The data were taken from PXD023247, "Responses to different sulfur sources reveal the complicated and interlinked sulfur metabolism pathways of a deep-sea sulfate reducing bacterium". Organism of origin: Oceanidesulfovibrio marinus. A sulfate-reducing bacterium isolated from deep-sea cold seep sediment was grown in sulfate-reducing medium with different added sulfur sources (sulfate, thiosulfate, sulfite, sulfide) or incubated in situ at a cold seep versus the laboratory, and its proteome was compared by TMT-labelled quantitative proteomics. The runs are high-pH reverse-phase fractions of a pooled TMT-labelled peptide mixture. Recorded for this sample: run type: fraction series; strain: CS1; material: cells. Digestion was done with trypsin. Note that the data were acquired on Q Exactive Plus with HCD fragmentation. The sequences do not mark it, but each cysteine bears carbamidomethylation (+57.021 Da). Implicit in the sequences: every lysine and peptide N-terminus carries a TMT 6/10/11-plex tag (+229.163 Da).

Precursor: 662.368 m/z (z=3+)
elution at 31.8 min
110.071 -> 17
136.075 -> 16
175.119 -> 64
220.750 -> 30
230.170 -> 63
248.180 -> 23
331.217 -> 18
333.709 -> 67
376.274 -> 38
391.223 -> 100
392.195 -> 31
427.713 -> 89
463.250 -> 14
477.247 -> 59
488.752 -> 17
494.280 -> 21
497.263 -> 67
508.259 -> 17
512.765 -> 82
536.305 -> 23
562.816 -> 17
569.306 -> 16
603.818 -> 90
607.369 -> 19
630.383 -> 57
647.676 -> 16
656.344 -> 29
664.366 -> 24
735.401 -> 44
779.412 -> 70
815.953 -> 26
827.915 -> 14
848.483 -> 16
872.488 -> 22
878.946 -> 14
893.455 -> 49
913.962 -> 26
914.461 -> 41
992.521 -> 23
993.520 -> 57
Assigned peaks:
y1	376.27
y2	536.31
y3	664.37
y4	735.40
y5	848.48
b5++	392.20
b6++	427.71
b7++	477.25
b8++	512.77
b9++	569.31
H immonium	110.07
whole tag	230.17
Potential peptides:
1. ATDHEAVALIAQCK [almost certain]
Modifications: only the fixed ones
Formula: C80[13C]8H147N21[15N]2O26S
Monoisotopic mass: 1984.0817 Da
Measured neutral mass: 1984.082 Da